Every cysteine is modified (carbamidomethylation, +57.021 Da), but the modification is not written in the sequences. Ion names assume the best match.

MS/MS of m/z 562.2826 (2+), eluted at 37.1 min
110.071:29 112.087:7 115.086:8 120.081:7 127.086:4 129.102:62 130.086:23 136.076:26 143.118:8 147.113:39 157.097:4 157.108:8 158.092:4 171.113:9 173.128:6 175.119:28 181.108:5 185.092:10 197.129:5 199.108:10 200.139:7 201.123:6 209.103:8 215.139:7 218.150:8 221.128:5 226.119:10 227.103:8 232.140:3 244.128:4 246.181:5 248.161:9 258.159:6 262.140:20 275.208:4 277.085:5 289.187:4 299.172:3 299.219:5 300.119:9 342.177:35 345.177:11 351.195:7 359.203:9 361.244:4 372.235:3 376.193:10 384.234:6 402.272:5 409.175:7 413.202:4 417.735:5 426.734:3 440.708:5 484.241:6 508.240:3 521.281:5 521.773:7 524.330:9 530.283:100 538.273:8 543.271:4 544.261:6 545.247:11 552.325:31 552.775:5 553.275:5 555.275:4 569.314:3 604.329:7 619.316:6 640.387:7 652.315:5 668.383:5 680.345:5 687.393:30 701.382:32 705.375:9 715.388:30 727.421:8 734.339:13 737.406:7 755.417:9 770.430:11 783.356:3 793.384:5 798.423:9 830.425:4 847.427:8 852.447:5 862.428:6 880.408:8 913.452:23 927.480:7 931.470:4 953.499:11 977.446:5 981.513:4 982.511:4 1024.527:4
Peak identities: {"y1 +K": 147.11, "y2 +D": 262.14, "y3 +M[Oxidation]": 409.18, "b4": 384.23, "b6 +PA": 552.33, "b7 +Y": 715.39, "b8 +M[Oxidation]": 862.43, "b9 +D": 977.45, "y1-H2O": 129.10, "y1-NH3": 130.09, "y2-H2O": 244.13, "y3-CH4SO": 345.18, "y4-CH4SO": 508.24, "b5-H2O++": 232.14, "b8-CH4SO": 798.42, "b9-CH4SO": 913.45, "a3": 299.22, "a6": 524.33, "a7": 687.39, "prec-CH4SO++": 530.28, "prec-H2O++": 553.28, "internal GPA": 226.12, "immonium R-NH3": 112.09, "immonium Y": 136.08}
Ranked matches:
  RGIGPAYM[Oxidation]DK (0.99)
Mods: oxidation on M8
Elemental formula: C48H78N14O15S
Theoretical neutral mass: 1122.5492 Da
Precursor error: +1.3 ppm
Intensity explained: 45%
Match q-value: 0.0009
Precursor neutral mass: 1122.551 Da

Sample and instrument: The proteins underwent trypsin digestion. Peptides were fragmented with HCD and the spectra were recorded on Orbitrap Exploris 480.